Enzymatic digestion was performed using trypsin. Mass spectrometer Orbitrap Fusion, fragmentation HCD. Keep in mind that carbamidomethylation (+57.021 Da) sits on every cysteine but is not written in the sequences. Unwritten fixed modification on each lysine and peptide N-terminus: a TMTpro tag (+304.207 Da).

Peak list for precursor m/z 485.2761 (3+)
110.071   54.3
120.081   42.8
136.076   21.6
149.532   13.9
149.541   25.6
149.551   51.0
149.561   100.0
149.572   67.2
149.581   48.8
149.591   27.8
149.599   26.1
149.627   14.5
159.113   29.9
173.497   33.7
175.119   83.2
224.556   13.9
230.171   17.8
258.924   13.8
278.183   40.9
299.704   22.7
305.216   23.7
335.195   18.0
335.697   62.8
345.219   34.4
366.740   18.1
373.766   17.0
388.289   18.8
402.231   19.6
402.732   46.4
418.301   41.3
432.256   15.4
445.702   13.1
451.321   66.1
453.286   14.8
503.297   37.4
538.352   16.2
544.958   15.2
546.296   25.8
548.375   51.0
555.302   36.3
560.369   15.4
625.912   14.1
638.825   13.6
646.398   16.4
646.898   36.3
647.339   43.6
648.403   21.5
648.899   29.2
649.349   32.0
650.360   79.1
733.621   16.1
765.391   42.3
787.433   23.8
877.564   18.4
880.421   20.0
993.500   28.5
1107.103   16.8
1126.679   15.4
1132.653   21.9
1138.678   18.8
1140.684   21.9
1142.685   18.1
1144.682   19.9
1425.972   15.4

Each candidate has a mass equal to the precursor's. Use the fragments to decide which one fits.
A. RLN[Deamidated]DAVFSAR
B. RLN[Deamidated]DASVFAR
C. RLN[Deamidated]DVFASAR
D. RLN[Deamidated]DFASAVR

Option D: RLN[Deamidated]DFASAVR. Matched b and y ions by option: 7 for A, 7 for B, 7 for C and 10 for D.

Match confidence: very strong, 99%
Marked peaks: 120.081 is F immonium; 175.119 is y1; 305.216 is tag ion; 345.219 is y3; 402.732 is b4++; 432.256 is y4; 503.297 is y5; 546.296 is b7-H2O++; 555.302 is b7++; 650.360 is y6; 765.391 is y7; 787.433 is b4-NH3; 880.421 is y8; 993.500 is y9